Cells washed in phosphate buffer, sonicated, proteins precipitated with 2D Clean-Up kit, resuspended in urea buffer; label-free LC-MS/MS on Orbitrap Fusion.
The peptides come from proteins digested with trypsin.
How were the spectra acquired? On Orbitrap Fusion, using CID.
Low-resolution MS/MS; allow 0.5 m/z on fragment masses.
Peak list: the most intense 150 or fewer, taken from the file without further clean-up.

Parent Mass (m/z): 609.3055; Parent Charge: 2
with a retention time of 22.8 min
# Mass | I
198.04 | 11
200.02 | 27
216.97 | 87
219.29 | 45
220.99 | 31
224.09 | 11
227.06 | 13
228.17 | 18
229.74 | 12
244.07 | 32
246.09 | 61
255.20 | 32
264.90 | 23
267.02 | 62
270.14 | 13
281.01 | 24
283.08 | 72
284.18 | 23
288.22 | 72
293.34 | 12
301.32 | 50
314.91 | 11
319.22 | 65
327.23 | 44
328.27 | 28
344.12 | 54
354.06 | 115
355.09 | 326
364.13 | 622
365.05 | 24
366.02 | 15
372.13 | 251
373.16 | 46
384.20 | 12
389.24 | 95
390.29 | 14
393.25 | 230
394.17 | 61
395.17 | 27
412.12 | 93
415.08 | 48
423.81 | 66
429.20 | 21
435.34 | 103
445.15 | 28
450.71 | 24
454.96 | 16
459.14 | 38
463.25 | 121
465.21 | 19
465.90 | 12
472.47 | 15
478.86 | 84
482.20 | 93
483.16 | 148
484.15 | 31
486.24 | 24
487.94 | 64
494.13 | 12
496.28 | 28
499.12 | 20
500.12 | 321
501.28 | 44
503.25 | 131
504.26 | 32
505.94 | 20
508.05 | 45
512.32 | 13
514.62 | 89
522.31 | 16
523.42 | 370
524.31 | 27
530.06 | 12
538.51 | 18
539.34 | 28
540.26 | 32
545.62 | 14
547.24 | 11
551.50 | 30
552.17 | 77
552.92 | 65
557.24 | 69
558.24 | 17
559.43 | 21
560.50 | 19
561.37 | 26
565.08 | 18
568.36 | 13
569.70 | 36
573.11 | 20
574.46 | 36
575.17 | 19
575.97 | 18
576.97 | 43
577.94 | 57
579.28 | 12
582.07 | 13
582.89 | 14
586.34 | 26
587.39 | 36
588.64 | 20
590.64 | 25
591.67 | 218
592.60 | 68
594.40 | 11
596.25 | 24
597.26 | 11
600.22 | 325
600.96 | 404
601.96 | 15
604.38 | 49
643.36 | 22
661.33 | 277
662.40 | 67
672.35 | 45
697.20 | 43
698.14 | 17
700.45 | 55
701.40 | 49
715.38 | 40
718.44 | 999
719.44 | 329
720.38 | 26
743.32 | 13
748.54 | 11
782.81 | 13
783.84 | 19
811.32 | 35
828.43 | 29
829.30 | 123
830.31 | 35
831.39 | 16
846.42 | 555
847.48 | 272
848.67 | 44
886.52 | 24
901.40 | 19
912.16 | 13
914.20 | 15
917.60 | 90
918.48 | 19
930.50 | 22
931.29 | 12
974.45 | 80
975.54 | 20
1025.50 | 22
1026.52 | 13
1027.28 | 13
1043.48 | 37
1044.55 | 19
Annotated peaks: b(3) = 244.07, b(4)-H2O = 283.08, y(2) = 288.22, a(5) = 344.12, b(5)-H2O = 354.06, b(5) = 372.13, b(5)+i = 373.16, y(3) = 389.24, y(3)+i = 390.29, y(10)-H2O²⁺ = 478.86, b(6)-H2O = 482.20, b(6)-NH3 = 483.16, b(6)-NH3+i = 484.15, y(4)-NH3 = 486.24, b(6) = 500.12, b(6)+i = 501.28, y(4) = 503.25, y(4)+i = 504.26, y(11)²⁺ = 523.42, b(7)-NH3 = 540.26, b(7) = 557.24, b(7)+i = 558.24, b(8)-H2O = 596.25, parent-H2O²⁺ = 600.22, y(5) = 604.38, y(6)-H2O = 643.36, y(6) = 661.33, y(6)+i = 662.40, b(9)-H2O = 697.20, b(9)-H2O+i = 698.14, y(7)-H2O = 700.45, y(7) = 718.44, y(7)+i = 719.44, b(10)-H2O = 811.32, y(8)-H2O = 828.43, b(10) = 829.30, b(10)+i = 830.31, y(8) = 846.42, y(8)+i = 847.48, y(9) = 917.60, y(9)+i = 918.48, y(10) = 974.45, y(10)+i = 975.54, b(12)-H2O = 1025.50, b(12) = 1043.48, b(12)+i = 1044.55
Best candidate: GDAGAQGGTNTLR
ID confidence: 99%
Mods: none; Monoisotopic mass: 1216.5796 Da; Mass error: +13.8 ppm; Share of listed intensity explained: 54%; Backbone bonds with an ion: 11 of 12; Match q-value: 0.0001; Precursor neutral mass: 1216.596 Da